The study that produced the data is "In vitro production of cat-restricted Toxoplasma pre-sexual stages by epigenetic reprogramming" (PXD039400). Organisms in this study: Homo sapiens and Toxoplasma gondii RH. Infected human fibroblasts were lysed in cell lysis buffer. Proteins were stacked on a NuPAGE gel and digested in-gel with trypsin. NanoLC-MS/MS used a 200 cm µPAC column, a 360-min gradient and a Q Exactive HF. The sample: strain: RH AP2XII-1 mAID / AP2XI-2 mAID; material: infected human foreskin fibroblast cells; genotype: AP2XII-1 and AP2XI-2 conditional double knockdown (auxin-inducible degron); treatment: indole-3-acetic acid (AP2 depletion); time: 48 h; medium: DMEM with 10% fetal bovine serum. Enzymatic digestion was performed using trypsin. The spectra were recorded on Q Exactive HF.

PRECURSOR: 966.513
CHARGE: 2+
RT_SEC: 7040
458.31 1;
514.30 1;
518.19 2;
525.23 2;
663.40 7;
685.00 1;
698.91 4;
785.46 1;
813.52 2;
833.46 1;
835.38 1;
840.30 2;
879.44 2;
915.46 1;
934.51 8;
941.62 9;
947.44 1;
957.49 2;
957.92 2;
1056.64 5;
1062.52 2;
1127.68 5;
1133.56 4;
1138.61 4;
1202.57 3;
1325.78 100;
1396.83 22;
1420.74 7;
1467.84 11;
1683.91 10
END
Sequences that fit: {"TM[+15.9949]DTAAPTADKLEIAIVR": "very high"}
Mods: oxidation on M2 | Molecular formula: C82H142N22O29S | Calculated mass: 1931.0034 Da | Intensity explained: 85% | Backbone bonds with an ion: 10 of 17 | Species: Toxoplasma gondii
Identified fragments:
y12	1325.78
y13	1396.83
y14	1467.84
y16	1683.91
y8	941.62
precursor-CH4SO 2+	934.51
y12 2+	663.40
y9	1056.64
y10	1127.68
y13 2+	698.91
y7	813.52
b17 2+	879.44
b5-H2O	518.19
precursor-H2O 2+	957.49
y16-H2O 2+	833.46
y4	458.31